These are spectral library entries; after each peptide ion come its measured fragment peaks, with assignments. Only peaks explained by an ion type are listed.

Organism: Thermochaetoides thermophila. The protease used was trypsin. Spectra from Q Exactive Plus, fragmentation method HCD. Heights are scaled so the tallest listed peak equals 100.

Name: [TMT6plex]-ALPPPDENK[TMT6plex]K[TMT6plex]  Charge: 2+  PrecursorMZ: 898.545
230.169 19 whole tag
273.211 11 a1+
301.206 48 b1+
376.275 4 y1+
386.295 24 a2+
414.290 89 b2+
511.343 11 b3+
594.850 8 y6++
643.378 24 y7++
691.904 87 y8++
733.533 2 y2+
748.449 9 y9++
820.477 8 b6+
847.573 6 y3+
889.547 3 precursor-H2O++
976.616 17 y4+
1091.640 3 y5+
1188.695 18 y6+
1267.740 3 y7-H2O+
1285.748 40 y7+
1382.800 100 y8+
1495.881 7 y9+
Confidence: 99%

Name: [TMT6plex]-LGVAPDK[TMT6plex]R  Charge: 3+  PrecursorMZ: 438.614
175.119 19 y1+
230.170 27 whole tag
266.691 100 y2++
315.258 5 a1+
343.253 7 b1+
400.275 11 b2+
471.348 7 a3+
486.295 6 y7++
499.343 21 b3+
532.376 4 y2+
570.384 15 b4+
727.431 5 y4-NH3+
782.461 30 b6+
Confidence: 99%

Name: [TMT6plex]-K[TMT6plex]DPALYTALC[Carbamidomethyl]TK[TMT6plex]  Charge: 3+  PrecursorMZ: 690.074
136.075 4 imm Y
230.170 17 whole tag
351.730 100 b2++
376.275 19 y1+
435.775 20 b4++
477.322 24 y2+
492.317 36 b5++
573.849 31 b6++
615.367 16 b7-H2O++
624.373 32 b7++
637.352 52 y3+
650.886 20 b8-H2O++
659.891 36 b8++
684.071 9 precursor-H2O+++
702.454 13 b2+
716.434 15 b9++
750.438 33 y4+
821.474 26 y5+
870.544 5 b4+
922.522 23 y6+
983.628 8 b5+
1085.585 14 y7+
1146.690 4 b6+
1198.667 4 y8+
1366.758 15 y10+
Confidence: 99%

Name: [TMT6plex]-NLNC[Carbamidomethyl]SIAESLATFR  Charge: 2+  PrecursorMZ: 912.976
175.118 32 y1+
230.169 44 whole tag
305.160 10 y2-NH3+
316.217 10 a1+
344.212 54 b1+
429.301 16 a2+
457.296 29 b2+
571.338 25 b3+
694.387 41 y6+
703.371 11 a4+
731.369 13 b4+
818.401 27 b5+
894.467 29 y8+
903.489 13 a6+
903.968 33 precursor-H2O++
904.464 100 precursor-NH3++
931.485 30 b6+
1002.522 17 b7+
1007.546 14 y9+
1094.581 23 y10+
1131.565 26 b8+
1200.585 11 b9-H2O+
1218.597 20 b9+
1254.612 25 y11+
1368.654 37 y12+
1402.712 13 b11+
1481.735 22 y13+
Confidence: 99%